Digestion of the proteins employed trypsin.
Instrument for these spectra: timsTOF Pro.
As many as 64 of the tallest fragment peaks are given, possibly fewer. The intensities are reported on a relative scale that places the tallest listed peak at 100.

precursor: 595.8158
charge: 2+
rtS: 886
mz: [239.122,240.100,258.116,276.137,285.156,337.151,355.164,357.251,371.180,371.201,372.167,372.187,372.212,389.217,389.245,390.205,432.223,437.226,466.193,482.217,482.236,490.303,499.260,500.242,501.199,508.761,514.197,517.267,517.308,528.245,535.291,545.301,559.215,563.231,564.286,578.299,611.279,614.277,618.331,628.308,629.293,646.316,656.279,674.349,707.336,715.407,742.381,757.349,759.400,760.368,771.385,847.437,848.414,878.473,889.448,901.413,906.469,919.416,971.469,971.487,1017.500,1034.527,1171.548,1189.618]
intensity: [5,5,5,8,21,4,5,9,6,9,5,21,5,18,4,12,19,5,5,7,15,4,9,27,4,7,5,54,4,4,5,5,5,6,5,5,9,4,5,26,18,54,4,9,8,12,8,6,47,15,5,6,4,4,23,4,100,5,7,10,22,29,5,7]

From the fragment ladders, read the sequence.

The precursor m/z of 595.8158 at charge 2+ translates to a neutral mass of 1189.617 Da.

The y ions, taken from the C-terminus, build up from water plus a proton (19.018):
y ion 389.217: +370.199 = a gap, not read here
y ion 646.316: +257.099 = a gap (could be A + W, or C(+57.02) + P, or E + Q, in either order)
y ion 759.400: +113.084 = L/I
y ion 906.469: +147.069 = F
y ion 1034.527: +128.058 = Q
MH+ - last y ion: 156.10 = V with the terminal +57.02

b series (read from the N-terminus; start 1.007, a proton):
b2 285.156: +284.149 = a gap (could be Q + R, in either order)
b3 432.223: +147.067 = F
b5 674.349: +242.126 = a gap (could be E + L/I, or K + N, in either order)

The complement of y 646.316 lies 129.03 from b 674.349: E
The complement of y 389.217 lies 128.07 from b 674.349: Q

Combined: [Carbamidomethyl]-VQFLEQ[gap 370.199]. These steps give only the mass of each gap. Mass does not tell L from I, so L stands for either.

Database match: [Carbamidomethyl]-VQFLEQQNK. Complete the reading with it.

The gap of 370.199 is QNK, calculated 370.196.
Whole peptide: calculated 1189.609 Da, measured 1189.617.

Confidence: 90%
Annotated peaks: y7 (906.469); y5 (646.316); y6 (759.400); y8 (1034.527); y4-NH3 (500.242); y5-H2O (628.308); y7-NH3 (889.448); y8-NH3 (1017.500); y3-NH3 (372.187); b2 (285.156); b3 (432.223); y5-NH3 (629.293); y3 (389.217); int. FLE (390.205); y4-H2O (499.260); y6-H2O²⁺ (371.201); b5 (674.349); y6-NH3 (742.381); y8-H2O²⁺ (508.761)